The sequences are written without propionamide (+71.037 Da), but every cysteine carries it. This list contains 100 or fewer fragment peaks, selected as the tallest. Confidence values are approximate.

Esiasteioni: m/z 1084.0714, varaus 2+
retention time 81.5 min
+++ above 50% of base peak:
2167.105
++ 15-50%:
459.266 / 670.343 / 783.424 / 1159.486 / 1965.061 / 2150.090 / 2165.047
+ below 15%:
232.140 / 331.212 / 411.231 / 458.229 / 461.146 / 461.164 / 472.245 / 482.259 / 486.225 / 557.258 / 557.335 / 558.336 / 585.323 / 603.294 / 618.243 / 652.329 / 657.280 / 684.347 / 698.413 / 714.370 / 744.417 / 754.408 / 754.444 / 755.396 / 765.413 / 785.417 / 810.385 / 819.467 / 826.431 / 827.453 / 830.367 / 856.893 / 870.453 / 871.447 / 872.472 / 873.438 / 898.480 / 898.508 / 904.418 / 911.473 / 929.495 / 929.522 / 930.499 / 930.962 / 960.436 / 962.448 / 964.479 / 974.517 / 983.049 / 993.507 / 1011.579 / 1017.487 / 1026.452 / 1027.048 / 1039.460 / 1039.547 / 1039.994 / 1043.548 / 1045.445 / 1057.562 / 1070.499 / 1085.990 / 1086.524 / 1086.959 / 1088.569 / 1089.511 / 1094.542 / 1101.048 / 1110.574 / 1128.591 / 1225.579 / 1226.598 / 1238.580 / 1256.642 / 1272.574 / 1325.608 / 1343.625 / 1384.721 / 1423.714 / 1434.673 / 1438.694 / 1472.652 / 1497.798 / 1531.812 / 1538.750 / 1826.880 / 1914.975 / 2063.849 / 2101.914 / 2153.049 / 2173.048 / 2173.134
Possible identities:
  SDPSVALLQQAQGQWVQVGR (99%)
PTMs: none; Precursor mass error: +4.7 ppm; Intensity explained: 33%; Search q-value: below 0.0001; Species: Homo sapiens; Neutral mass: 2166.128 Da; Order not shown by the fragments: S1-D2, P3-V5, G19-R20
Assignments:
232.14  y2
331.21  y3
459.27  y4
486.23  b5
557.26  b6
558.34  y5
652.33  b7-H2O
670.34  b7
684.35  y12-NH3(2+)
744.42  y6
765.41  b8-H2O
783.42  b8
872.47  y7
911.47  b9
929.50  y8
974.52  y18-NH3(2+)
983.05  y18(2+)
1039.55  b10
1057.56  y9
1110.57  b11
1128.59  y10
1256.64  y11
1384.72  y12
1423.71  b14
1497.80  y13
1965.06  y18

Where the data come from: Material from Homo sapiens was analysed. Recorded for this sample: material: cerebral cortex; clinical group: chronic traumatic encephalopathy; extract: sarkosyl-insoluble fraction. Cleavage enzyme: trypsin. What were the spectra measured on? timsTOF Pro.